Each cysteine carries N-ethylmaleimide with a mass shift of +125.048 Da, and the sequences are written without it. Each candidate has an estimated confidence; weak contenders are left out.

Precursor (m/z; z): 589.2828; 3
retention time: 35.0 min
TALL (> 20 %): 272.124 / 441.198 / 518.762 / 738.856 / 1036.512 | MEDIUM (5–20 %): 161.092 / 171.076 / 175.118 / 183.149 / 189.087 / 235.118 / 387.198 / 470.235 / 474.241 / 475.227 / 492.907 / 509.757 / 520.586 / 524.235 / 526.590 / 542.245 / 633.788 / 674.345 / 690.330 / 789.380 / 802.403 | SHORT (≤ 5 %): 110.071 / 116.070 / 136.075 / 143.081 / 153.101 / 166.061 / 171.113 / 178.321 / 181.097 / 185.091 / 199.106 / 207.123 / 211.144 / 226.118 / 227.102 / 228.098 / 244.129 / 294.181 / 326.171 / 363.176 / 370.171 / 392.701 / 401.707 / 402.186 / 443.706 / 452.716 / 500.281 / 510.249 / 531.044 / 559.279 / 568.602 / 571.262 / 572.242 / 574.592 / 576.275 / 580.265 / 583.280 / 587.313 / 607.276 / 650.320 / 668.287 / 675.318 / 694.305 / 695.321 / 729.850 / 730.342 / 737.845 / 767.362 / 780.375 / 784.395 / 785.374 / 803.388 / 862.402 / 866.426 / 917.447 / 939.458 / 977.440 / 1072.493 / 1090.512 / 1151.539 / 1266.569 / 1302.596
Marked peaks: 175.12 is y1 +R | 387.20 is y3 +PD | 587.31 is y5 +SI | 674.35 is y6 +S | 802.40 is y7 +Q | 401.71 is y7²⁺ | 939.46 is y8 +H | 470.24 is y8²⁺ | 1036.51 is y9 +P | 518.76 is y9²⁺ | 1151.54 is y10 +D | 576.28 is y10²⁺ | 492.91 is y13³⁺ +PLD | 789.38 is y14²⁺ +T | 526.59 is y14³⁺ | 189.09 is b2 +ST | 633.79 is b12²⁺ | 690.33 is b13²⁺ +I | 738.86 is b14²⁺ +P | 370.17 is y3-NH3 | 784.40 is y7-H2O | 785.37 is y7-NH3 | 392.70 is y7-H2O²⁺ | 509.76 is y9-H2O²⁺ | 510.25 is y9-NH3²⁺ | 780.38 is y14-H2O²⁺ | 171.08 is b2-H2O | 272.12 is b3-H2O | 729.85 is b14-H2O²⁺ | 730.34 is b14-NH3²⁺ | 161.09 is a2 | 583.28 is parent-H2O³⁺ | 171.11 is int TP-CO | 181.10 is int TP-H2O | 183.15 is int PL-CO | 199.11 is int TP | 207.12 is int PH-CO | 211.14 is int PL | 235.12 is int PH | 326.17 is int PLD | 363.18 is int PHQ | 441.20 is int PLDD | 650.32 is int PHQSSI | 110.07 is Imm-H
Best match: STTPLDDPHQSSIPDR (99%)
Molecular formula: C73H116N22O29
Order not fixed by the main ion series: S1-T2, P4-D6

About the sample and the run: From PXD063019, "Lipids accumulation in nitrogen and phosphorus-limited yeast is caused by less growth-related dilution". The study's record names Yarrowia lipolytica and Rhodotorula toruloides. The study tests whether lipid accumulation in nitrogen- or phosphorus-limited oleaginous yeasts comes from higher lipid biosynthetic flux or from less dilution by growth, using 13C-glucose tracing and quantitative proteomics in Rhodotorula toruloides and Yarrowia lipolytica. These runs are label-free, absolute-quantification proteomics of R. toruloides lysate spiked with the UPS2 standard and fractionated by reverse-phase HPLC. Sample details: strain: IFO0880; material: cells; method: label-free data-dependent acquisition, Orbitrap Fusion Lumos. Digestion was done with trypsin. MS/MS fragmentation: HCD.